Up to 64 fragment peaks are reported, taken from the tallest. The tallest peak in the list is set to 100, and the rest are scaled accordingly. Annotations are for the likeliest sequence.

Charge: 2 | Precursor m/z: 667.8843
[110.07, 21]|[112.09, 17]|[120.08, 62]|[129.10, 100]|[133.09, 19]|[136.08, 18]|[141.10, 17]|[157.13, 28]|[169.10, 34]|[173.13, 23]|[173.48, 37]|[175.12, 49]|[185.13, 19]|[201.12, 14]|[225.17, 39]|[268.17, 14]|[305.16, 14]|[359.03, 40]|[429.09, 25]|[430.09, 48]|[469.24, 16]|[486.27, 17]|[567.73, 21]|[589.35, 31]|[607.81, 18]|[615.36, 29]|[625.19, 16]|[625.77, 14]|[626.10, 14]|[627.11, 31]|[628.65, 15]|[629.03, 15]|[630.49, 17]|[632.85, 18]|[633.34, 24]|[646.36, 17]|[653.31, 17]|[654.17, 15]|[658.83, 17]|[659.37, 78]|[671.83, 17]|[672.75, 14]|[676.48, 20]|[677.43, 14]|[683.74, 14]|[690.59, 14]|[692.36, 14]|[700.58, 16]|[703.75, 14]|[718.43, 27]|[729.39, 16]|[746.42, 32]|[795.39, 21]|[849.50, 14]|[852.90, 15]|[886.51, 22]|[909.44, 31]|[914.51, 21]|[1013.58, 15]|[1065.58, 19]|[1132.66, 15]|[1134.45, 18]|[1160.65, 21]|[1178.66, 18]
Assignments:
| m/z | ion |
|---|---|
| 175.12 | y1 +R |
| 589.35 | y5 |
| 849.50 | y7 +FI |
| 1065.58 | y9 +SE |
| 1178.66 | y10 +L |
| 486.27 | b4 |
| 633.34 | b5 +F |
| 746.42 | b6 +I |
| 914.51 | b8 +PA |
| 1013.58 | b9 +V |
| 1160.65 | b10 +F |
| 305.16 | y2-NH3 |
| 469.24 | b4-NH3 |
| 729.39 | b6-NH3 |
| 718.43 | a6 |
| 886.51 | a8 |
| 1132.66 | a10 |
| 659.37 | precursor-NH3++ |
| 268.17 | int. PAV |
| 112.09 | imm R-NH3 |
| 120.08 | imm F |
Proposed peptides:
- RLSEFIPAVFR (99%)
Formula: C63H99N17O15
Calculated monoisotopic mass: 1333.7507 Da
Precursor mass error: +2.5 ppm
Bonds covered: 8 of 10
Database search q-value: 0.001
From protein: WASH complex subunit 5 (WASHC5, Q12768)
Position in protein: 31-41
Species: Homo sapiens
Order not shown by the fragments: S3-E4, P7-A8

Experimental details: Sample origin: Homo sapiens. Sample conditions: run type: fraction series; strain: SK-N-MC expressing HLA-A*02:01; material: cells; health: Ewing sarcoma; treatment: interferon gamma; dose: 100 IU/mL; time: 24 h; extract: HLA class I peptides (bb7.2 immunoprecipitation); fraction: 4. Digestion enzyme: none used. Fragmentation: HCD; instrument: Orbitrap Fusion.